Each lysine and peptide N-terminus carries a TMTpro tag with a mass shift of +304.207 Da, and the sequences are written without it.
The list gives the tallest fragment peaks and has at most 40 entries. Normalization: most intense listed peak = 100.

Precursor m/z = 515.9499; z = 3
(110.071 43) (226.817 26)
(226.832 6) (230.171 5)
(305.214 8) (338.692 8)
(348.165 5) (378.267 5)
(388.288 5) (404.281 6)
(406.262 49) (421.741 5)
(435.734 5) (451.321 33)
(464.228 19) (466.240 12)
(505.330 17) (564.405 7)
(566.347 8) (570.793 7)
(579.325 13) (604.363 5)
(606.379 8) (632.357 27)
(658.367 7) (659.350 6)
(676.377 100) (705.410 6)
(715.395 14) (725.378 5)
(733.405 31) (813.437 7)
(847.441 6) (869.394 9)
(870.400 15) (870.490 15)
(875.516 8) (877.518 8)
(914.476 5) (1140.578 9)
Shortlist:
#1 TPETHPLTW[Trp->Kynurenin]R, 90%
Elemental formula: C63[13C]7H109N17[15N]2O20; Calculated monoisotopic mass: 1544.8272 Da; Precursor error: +0.4 ppm; Explained intensity: 64%
Assignments: [(110.071, "H immonium"), (305.214, "intact tag"), (338.692, "y5++"), (348.165, "y2-NH3"), (378.267, "a1"), (406.262, "b1"), (435.734, "b5++"), (466.240, "y3"), (570.793, "y9++"), (579.325, "y4"), (604.363, "a3"), (632.357, "b3"), (658.367, "y5-H2O"), (659.350, "y5-NH3"), (676.377, "y5"), (705.410, "a4"), (715.395, "b4-H2O"), (733.405, "b4"), (813.437, "y6"), (914.476, "y7"), (1140.578, "y9")]

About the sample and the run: Protease: trypsin. Spectra from Orbitrap Fusion Lumos.